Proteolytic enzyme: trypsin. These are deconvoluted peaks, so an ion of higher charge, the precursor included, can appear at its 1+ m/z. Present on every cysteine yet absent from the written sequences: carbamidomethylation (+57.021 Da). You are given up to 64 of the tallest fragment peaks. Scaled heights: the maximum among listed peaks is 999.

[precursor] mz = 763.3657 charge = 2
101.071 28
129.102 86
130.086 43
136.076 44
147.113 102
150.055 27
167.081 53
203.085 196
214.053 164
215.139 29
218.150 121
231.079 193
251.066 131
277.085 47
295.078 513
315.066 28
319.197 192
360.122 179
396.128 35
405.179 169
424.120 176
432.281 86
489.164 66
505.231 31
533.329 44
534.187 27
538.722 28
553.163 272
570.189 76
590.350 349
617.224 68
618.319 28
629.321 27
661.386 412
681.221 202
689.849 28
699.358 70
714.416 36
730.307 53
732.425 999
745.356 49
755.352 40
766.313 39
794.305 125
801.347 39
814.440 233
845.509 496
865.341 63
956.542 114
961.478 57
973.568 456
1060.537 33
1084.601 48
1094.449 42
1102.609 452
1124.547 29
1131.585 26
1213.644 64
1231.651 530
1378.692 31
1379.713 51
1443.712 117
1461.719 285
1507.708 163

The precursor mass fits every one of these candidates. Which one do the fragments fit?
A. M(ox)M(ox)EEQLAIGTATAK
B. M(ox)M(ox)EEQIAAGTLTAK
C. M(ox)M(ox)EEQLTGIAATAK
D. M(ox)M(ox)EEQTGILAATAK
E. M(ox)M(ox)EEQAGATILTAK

Final answer: B, M(ox)M(ox)EEQIAAGTLTAK.

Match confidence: 0.99
Explained peaks: {"Q immonium": 101.071, "y1-H2O+": 129.102, "y1-NH3+": 130.086, "y1+": 147.113, "TL internal": 215.139, "y2+": 218.150, "b2-CH4SO+": 231.079, "M(ox)E internal": 277.085, "b2+": 295.078, "y3+": 319.197, "b3-CH4SO+": 360.122, "a3+": 396.128, "b3+": 424.120, "y4+": 432.281, "b4-CH4SO+": 489.164, "y5+": 533.329, "M(ox)EEQ internal": 534.187, "b4+": 553.163, "y6+": 590.350, "b5-CH4SO+": 617.224, "y7+": 661.386, "b5+": 681.221, "y13++": 689.849, "y8-H2O+": 714.416, "b6-CH4SO+": 730.307, "y8+": 732.425, "a6+": 766.313, "b6+": 794.305, "b7-CH4SO+": 801.347, "y9+": 845.509, "b7+": 865.341, "y10-NH3+": 956.542, "y10+": 973.568, "y11-H2O+": 1084.601, "b10+": 1094.449, "y11+": 1102.609, "y12-H2O+": 1213.644, "y12+": 1231.651, "y13+": 1378.692}